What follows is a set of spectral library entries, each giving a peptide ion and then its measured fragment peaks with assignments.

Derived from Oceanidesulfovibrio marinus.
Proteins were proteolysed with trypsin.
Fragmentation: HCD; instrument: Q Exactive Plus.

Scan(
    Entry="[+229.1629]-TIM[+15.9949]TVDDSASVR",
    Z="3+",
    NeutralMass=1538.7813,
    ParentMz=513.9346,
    mzs=[110.0713, 112.0868, 136.0755, 157.1080, 158.0920, 173.1278, 175.1184, 213.0865, 220.8156, 230.1125, 230.1695, 248.1800, 272.1487, 291.6935, 296.1711, 305.6909, 312.1654, 315.2581, 323.6920, 329.1920, 331.2160, 337.6892, 341.2270, 343.2527, 346.6942, 352.7150, 361.2180, 373.2263, 376.2736, 422.5775, 432.2584, 433.2939, 442.3213, 444.3005, 449.7491, 450.2493, 450.7447, 456.3368, 458.7546, 459.2560, 492.2660, 506.3164, 519.2865, 527.3387, 530.3137, 549.3577, 591.3353, 621.3425, 634.3135, 674.3715, 681.8536, 682.3655, 690.3634, 690.8615, 692.3809, 731.3307, 742.3945, 743.3978, 749.3400, 759.3778, 760.3737, 761.3877, 833.4233, 834.4247],
    intensities=[11, 3, 3, 2, 5, 4, 43, 2, 3, 3, 18, 6, 2, 2, 7, 4, 11, 6, 3, 6, 2, 5, 7, 12, 2, 30, 3, 11, 4, 2, 4, 2, 5, 15, 2, 4, 2, 5, 70, 100, 5, 4, 11, 2, 2, 2, 8, 50, 9, 5, 2, 6, 3, 7, 10, 2, 4, 4, 24, 3, 3, 2, 2, 3],
    ion=["", "immonium R-17", "", "y1-18", "y1-17", "", "y1", "", "", "", "cleaved tag", "", "", "", "", "", "", "", "", "", "b1", "", "", "", "", "", "y3", "", "", "", "y4", "", "", "b2", "", "", "", "", "", "", "", "", "y5", "b3-64", "", "", "b3", "", "y6", "b4-18", "", "", "", "", "b4", "y7-18", "", "", "y7", "", "", "", "", ""]
)
Match confidence: 99%

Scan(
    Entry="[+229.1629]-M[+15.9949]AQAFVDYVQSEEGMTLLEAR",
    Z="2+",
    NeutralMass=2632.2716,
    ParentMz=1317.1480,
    mzs=[142.7899, 142.7967, 142.8455, 142.8525, 146.3456, 146.4010, 175.1186, 230.1697, 246.1555, 285.2122, 301.6662, 313.2061, 321.2762, 321.4004, 321.4233, 375.1974, 377.2046, 384.2436, 420.2474, 448.2413, 488.2820, 512.3018, 555.3431, 576.2994, 583.3387, 601.3669, 647.3369, 676.3970, 702.4148, 730.4084, 794.4031, 829.4761, 890.4751, 893.4760, 944.5029, 1008.5010, 1019.5185, 1107.5662, 1148.5717, 1171.5552, 1206.6311, 1235.5902, 1242.6102, 1270.6305, 1276.1400, 1284.6646, 1285.1442, 1308.1355, 1334.6931, 1363.6499, 1398.6884, 1462.7201, 1625.7847, 1679.7994, 1740.8114, 1839.8784, 1986.9432, 2057.9934, 2257.0713, 2412.1411],
    intensities=[3, 2, 4, 2, 1, 2, 6, 6, 13, 2, 2, 3, 1, 1, 1, 3, 5, 2, 1, 3, 3, 6, 1, 5, 8, 2, 4, 1, 3, 5, 3, 6, 6, 3, 13, 7, 3, 3, 1, 2, 3, 4, 3, 3, 4, 4, 100, 3, 2, 5, 1, 4, 12, 2, 6, 3, 4, 3, 2, 2],
    ion=["", "", "", "", "", "", "y1", "cleaved tag", "y2", "", "", "", "", "", "", "y3", "b1", "b2-64", "a2", "b2", "y4", "b3-64", "", "b3", "b4-64", "y5", "b4", "", "y6", "b5-64", "b5", "b6-64", "y8", "b6", "b7-64", "b7", "y9", "b8-64", "", "b8", "b9-64", "y11", "", "b9", "", "", "p-64^2", "p-18^2", "b10-64", "y12", "b10", "y13", "y14", "b13-64", "y15", "y16", "y17", "y18", "y20", ""]
)
Match confidence: 99%